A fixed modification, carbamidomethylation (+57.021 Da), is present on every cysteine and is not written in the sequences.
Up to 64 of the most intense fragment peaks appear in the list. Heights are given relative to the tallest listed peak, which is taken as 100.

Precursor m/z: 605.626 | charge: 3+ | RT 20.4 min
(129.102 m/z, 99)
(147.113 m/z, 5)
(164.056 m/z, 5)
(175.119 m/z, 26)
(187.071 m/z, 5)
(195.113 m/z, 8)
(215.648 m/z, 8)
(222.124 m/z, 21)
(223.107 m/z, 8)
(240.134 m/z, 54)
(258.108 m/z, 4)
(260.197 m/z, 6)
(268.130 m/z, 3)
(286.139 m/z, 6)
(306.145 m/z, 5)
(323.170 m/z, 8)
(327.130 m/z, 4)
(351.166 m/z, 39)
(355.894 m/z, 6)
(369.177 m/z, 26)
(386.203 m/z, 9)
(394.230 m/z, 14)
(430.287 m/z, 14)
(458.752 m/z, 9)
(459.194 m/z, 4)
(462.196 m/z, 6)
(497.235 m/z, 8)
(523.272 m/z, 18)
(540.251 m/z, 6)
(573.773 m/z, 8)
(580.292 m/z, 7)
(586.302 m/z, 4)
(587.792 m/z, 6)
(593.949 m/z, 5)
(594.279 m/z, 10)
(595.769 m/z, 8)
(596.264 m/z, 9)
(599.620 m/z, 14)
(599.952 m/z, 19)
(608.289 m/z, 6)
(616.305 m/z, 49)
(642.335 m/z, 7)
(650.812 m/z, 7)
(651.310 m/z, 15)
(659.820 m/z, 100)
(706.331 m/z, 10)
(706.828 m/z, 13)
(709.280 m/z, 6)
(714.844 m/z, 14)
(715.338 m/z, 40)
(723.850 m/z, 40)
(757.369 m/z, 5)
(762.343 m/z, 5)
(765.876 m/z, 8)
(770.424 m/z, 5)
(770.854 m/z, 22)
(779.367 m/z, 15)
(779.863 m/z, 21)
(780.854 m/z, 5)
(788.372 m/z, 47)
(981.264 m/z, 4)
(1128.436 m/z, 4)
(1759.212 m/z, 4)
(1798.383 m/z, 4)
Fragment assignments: 175.119 is y1 | 430.287 is y3 | 215.648 is y3^2 | 394.230 is y6^2 | 458.752 is y7^2 | 523.272 is y8^2 | 587.792 is y9^2 | 616.305 is y10^2 | 659.820 is y11^2 | 723.850 is y12^2 | 788.372 is y13^2 | 240.134 is b2 | 369.177 is b3 | 497.235 is b4 | 642.335 is y5-NH3 | 770.424 is y6-NH3 | 650.812 is y11-H2O^2 | 651.310 is y11-NH3^2 | 714.844 is y12-H2O^2 | 715.338 is y12-NH3^2 | 779.367 is y13-H2O^2 | 779.863 is y13-NH3^2 | 222.124 is b2-H2O | 223.107 is b2-NH3 | 351.166 is b3-H2O | 762.343 is b13-H2O^2 | 599.620 is prec-H2O^3 | 599.952 is prec-NH3^3 | 187.071 is internal-GE | 258.108 is internal-EQ | 386.203 is internal-KEQ
Sequences that fit:
1. [Gln->pyro-Glu]-QKEQSGEEEKNDRVR [99%]
Modifications: cyclisation to pyroglutamate on the N-terminus; Explained intensity: 68%; Bond coverage: 10 of 14; Source protein: Sodium channel protein type 2 subunit alpha (SCN2A, Q99250); Position in protein: 510-524; Precursor neutral mass: 1813.856 Da

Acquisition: Derived from Homo sapiens. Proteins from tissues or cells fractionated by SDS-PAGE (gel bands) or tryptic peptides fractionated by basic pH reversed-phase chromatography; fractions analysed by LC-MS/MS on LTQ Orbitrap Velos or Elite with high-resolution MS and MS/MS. Recorded for this sample: clinical group: histologically normal; time: adult; material: frontal cortex; extract: basic reversed-phase peptide fractionation; method: basic reversed-phase fractionation, LTQ Orbitrap Elite; fraction: 01. Digestion: trypsin. Peptides were fragmented with HCD.